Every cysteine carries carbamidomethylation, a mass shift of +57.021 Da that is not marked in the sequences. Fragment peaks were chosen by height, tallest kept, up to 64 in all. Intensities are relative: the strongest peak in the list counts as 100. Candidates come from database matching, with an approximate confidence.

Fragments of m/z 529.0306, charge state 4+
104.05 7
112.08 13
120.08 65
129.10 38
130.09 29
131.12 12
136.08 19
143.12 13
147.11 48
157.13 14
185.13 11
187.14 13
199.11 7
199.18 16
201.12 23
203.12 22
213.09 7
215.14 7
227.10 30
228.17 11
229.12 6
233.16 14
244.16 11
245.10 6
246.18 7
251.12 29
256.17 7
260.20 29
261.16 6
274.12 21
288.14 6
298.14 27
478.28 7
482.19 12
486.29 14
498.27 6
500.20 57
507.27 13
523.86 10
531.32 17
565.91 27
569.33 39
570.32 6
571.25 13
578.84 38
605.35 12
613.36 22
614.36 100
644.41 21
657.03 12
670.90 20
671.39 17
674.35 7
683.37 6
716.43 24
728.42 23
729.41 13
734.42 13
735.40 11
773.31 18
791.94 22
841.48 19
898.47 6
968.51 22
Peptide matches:
- LCPEASDIATSVRNLPELK, probability 99%
Modified residues: only the fixed ones; Formula: C90H153N25O31S; Monoisotopic mass: 2112.0885 Da; Intensity explained: 40%; Source protein: RUN and FYVE domain-containing protein 1 (RUFY1, Q96T51); Position in protein: 183-201; Taxon: Homo sapiens; Precursor neutral mass: 2112.093 Da
Explained peaks: [(147.11, "y1"), (260.20, "y2"), (486.29, "y4"), (578.84, "y10++"), (614.36, "y11++"), (670.90, "y12++"), (728.42, "y13++"), (274.12, "b2"), (571.25, "b5"), (773.31, "b7"), (129.10, "y1-H2O"), (130.09, "y1-NH3"), (570.32, "y10-NH3++"), (605.35, "y11-H2O++"), (298.14, "int PEA"), (500.20, "int PEASD")]

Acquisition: Sample source (organism): Homo sapiens. Experimental condition: material: colorectal tissue, microdissected cells (FFPE); clinical group: adenoma. The sample was digested using trypsin. Precursor fragmentation: HCD.